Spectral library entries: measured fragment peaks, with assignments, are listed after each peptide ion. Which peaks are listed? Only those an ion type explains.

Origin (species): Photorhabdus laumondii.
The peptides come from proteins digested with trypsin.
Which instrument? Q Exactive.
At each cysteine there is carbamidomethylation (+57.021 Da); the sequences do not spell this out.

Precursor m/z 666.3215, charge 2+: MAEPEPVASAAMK
102.06(19) (Imm-E)
104.05(21) (Imm-M)
147.11(5) (y1)
169.13(7) (internal-PV-CO)
175.09(60) (a2)
197.13(4) (internal-PV)
199.11(27) (internal-EP-CO)
201.09(12) (internal-AE)
203.09(81) (b2)
209.09(10) (internal-EP-H2O)
227.10(52) (internal-EP)
268.17(4) (internal-PVA)
278.15(5) (y2)
304.13(4) (a3)
324.16(2) (internal-PEP)
332.13(32) (b3)
349.19(5) (y3)
387.71(44) (y8++)
420.23(6) (y4)
423.22(4) (internal-PEPV)
426.24(3) (internal-PVASA)
491.76(3) (y10-H2O++)
494.26(3) (internal-PEPVA)
497.27(7) (internal-PVASAA)
500.76(27) (y10++)
507.26(15) (y5)
578.30(28) (y6)
677.36(7) (y7)
774.42(100) (y8)
885.45(4) (y9-H2O)
903.46(10) (y9)
982.51(2) (y10-H2O)
1000.51(81) (y10)
1111.55(5) (y11-H2O)
1129.56(5) (y11)
1200.60(4) (y12)
Match probability: 0.99